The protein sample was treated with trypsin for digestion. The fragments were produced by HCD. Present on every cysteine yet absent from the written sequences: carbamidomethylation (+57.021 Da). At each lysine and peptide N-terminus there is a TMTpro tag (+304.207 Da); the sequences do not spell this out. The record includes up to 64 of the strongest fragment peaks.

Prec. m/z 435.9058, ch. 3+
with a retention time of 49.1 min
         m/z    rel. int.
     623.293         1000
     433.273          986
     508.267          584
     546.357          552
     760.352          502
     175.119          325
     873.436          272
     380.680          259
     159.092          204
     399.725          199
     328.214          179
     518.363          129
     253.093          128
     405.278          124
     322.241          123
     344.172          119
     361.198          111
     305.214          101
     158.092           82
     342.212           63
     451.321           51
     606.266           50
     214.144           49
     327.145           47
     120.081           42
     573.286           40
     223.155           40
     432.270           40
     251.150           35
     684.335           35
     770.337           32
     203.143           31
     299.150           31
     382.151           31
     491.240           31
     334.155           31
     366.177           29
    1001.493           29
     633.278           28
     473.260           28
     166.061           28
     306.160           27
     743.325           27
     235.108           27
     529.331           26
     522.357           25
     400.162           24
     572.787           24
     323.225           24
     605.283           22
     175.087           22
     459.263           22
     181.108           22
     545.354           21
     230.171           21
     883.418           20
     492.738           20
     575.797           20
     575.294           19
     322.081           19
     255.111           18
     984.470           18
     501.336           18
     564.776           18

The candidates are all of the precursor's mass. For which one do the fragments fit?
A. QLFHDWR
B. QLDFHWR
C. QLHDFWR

Answer: C (QLHDFWR).

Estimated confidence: 99%
Peaks accounted for: 120.081 (imm F) | 158.092 (y1-NH3) | 159.092 (imm W) | 175.119 (y1) | 223.155 (int LH-CO) | 251.150 (int LH) | 253.093 (int HD) | 305.214 (tag ion) | 306.160 (int FW-CO) | 334.155 (int FW) | 342.212 (b3^2) | 344.172 (y2-NH3) | 361.198 (y2) | 366.177 (int LHD) | 380.680 (y5^2) | 399.725 (b4^2) | 400.162 (int HDF) | 405.278 (a1) | 433.273 (b1) | 473.260 (b5^2) | 491.240 (y3-NH3) | 508.267 (y3) | 518.363 (a2) | 529.331 (b2-NH3) | 546.357 (b2) | 605.283 (y4-H2O) | 606.266 (y4-NH3) | 623.293 (y4) | 743.325 (y5-NH3) | 760.352 (y5) | 873.436 (y6)